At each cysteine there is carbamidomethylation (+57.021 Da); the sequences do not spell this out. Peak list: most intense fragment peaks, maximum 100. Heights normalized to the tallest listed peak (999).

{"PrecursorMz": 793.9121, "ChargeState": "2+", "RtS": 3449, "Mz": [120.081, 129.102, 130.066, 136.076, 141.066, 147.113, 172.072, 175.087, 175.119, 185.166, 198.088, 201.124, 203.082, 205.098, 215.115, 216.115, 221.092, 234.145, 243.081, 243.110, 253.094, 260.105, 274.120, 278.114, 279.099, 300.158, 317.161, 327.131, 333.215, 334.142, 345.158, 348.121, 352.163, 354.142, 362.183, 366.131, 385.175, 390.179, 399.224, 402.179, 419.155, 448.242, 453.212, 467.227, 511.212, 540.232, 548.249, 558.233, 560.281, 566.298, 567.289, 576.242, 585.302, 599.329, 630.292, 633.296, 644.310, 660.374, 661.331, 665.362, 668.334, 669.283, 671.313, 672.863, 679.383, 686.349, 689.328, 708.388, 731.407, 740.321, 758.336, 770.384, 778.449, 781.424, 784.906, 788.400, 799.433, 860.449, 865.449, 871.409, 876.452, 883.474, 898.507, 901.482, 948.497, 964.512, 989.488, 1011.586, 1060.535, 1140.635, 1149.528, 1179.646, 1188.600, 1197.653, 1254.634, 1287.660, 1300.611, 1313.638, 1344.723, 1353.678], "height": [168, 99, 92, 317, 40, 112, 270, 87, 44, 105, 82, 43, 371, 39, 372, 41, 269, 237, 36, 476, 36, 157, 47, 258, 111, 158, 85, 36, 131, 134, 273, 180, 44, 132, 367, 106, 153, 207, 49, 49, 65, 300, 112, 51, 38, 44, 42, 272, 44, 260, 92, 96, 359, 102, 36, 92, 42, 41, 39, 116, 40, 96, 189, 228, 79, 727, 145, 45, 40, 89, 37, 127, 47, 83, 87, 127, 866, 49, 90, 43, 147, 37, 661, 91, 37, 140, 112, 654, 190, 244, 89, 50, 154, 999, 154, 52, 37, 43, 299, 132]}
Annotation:
y1 147.113
y2 234.145
y3 333.215
y4 448.242
y5 585.302
y6 686.349
y7 799.433
y8 898.507
y9 1011.586
y10 1140.635
y11 1197.653
y11²⁺ 599.329
y12 1344.723
y12²⁺ 672.863
y13²⁺ 708.388
b3 172.072
b4 243.110
b5 390.179
b7 576.242
b8 689.328
b9 788.400
b10 901.482
b14 1353.678
y1-H2O 129.102
y5-H2O 567.289
y6-H2O 668.334
y7-H2O 781.424
y11-H2O 1179.646
b7-H2O 558.233
b8-H2O 671.313
b9-H2O 770.384
b10-H2O 883.474
a4 215.115
a5 362.183
a7 548.249
a8 661.331
parent-H2O²⁺ 784.906
int FG 205.098
int HD 253.094
int GEL 300.158
int FGE 334.142
int HDV 352.163
int THD 354.142
int GELV 399.224
int THDV 453.212
int ITHD 467.227
F immonium 120.081
First choice: GGGAFGELVITHDVSK [almost certain]
Formula: C70H111N19O23
Calculated monoisotopic mass: 1585.8100 Da
Error: -0.2 ppm
Intensity explained: 65%
Order not shown by the fragments: none

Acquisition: Proteins were subjected to digestion with trypsin. The instrument in this experiment was Q Exactive; ions were fragmented by HCD.